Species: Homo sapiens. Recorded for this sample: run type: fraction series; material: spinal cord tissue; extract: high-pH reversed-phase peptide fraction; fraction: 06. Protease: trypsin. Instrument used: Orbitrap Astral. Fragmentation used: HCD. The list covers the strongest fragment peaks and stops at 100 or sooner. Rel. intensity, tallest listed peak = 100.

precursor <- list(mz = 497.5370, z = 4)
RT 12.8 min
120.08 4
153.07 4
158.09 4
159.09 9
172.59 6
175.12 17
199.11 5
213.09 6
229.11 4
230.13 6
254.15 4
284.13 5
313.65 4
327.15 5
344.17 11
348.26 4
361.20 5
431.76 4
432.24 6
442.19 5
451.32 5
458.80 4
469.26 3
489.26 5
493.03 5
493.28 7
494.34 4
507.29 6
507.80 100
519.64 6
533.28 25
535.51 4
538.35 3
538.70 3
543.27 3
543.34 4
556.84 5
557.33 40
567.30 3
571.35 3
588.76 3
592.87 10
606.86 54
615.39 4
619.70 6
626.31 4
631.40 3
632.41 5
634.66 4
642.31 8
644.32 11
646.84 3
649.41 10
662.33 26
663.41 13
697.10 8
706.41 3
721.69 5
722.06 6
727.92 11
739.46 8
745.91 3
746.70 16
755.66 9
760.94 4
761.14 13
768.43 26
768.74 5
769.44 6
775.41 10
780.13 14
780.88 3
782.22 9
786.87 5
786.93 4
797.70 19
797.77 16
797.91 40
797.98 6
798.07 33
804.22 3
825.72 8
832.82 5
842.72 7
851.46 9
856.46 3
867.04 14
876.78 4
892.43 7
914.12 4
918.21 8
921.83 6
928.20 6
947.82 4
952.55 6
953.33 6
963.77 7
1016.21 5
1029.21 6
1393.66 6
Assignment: [TMTpro]-DLLRPDVVLETAWR
Confidence: very high, 99%
Molecular formula: C84[13C]7H148N22[15N]2O25; Error: -1.7 ppm; Backbone bonds with an ion: 8 of 13; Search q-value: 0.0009; Protein: Clathrin heavy chain 1 (CLTC, Q00610); Taxon: Homo sapiens; Termini: one end was not made by the enzyme; Residues the ladder does not order: D1-D6
Identified fragments: 175.12 -> y1 +R | 361.20 -> y2 +W | 432.24 -> y3 +A | 533.28 -> y4 +T | 662.33 -> y5 +E | 775.41 -> y6 +L | 507.80 -> b6^2 | 557.33 -> b7^2 +V | 606.86 -> b8^2 +V | 663.41 -> b9^2 +L | 727.92 -> b10^2 +E | 158.09 -> y1-NH3 | 344.17 -> y2-NH3 | 172.59 -> y2-NH3^2 | 644.32 -> y5-H2O | 856.46 -> y7-H2O | 769.44 -> b11-H2O^2 | 493.03 -> precursor-H2O^4 | 493.28 -> precursor-NH3^4 | 159.09 -> imm. W